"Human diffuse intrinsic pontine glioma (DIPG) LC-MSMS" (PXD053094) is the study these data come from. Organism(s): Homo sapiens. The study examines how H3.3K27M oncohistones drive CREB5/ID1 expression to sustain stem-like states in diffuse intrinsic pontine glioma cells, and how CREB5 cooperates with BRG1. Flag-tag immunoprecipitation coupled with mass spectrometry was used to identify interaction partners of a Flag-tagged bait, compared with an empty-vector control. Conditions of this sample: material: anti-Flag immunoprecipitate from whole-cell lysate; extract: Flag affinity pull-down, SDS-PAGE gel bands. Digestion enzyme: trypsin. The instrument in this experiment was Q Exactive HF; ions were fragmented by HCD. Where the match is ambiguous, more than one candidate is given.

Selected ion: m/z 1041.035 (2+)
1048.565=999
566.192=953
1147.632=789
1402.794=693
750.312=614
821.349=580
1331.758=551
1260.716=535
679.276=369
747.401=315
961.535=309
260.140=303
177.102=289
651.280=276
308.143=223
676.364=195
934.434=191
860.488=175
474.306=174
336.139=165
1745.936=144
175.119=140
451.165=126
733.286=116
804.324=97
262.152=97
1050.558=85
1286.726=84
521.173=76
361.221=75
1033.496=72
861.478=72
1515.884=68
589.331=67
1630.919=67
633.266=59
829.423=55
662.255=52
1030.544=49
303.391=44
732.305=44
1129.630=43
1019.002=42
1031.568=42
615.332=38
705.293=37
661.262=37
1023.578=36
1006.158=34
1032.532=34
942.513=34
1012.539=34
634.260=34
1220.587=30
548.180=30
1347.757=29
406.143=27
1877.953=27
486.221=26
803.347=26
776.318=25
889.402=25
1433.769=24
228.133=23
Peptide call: [Carbamidomethyl]-FMDDIAALVSTIASDIVSR
Estimated confidence: 0.55
Other contenders: none found
Neutral mass: 2080.055 Da
Peak labels:
| m/z | ion |
|---|---|
| 175.119 | y1 |
| 177.102 | a1 |
| 262.152 | y2 |
| 308.143 | a2 |
| 336.139 | b2 |
| 361.221 | y3 |
| 451.165 | b3 |
| 474.306 | y4 |
| 548.180 | b4-H2O |
| 566.192 | b4 |
| 589.331 | y5 |
| 651.280 | a5 |
| 661.262 | b5-H2O |
| 676.364 | y6 |
| 679.276 | b5 |
| 732.305 | b6-H2O |
| 747.401 | y7 |
| 750.312 | b6 |
| 803.347 | b7-H2O |
| 821.349 | b7 |
| 860.488 | y8 |
| 934.434 | b8 |
| 961.535 | y9 |
| 1032.532 | parent-NH3^2 |
| 1033.496 | b9 |
| 1048.565 | y10 |
| 1129.630 | y11-H2O |
| 1147.632 | y11 |
| 1260.716 | y12 |
| 1331.758 | y13 |
| 1402.794 | y14 |
| 1515.884 | y15 |
| 1630.919 | y16 |
| 1745.936 | y17 |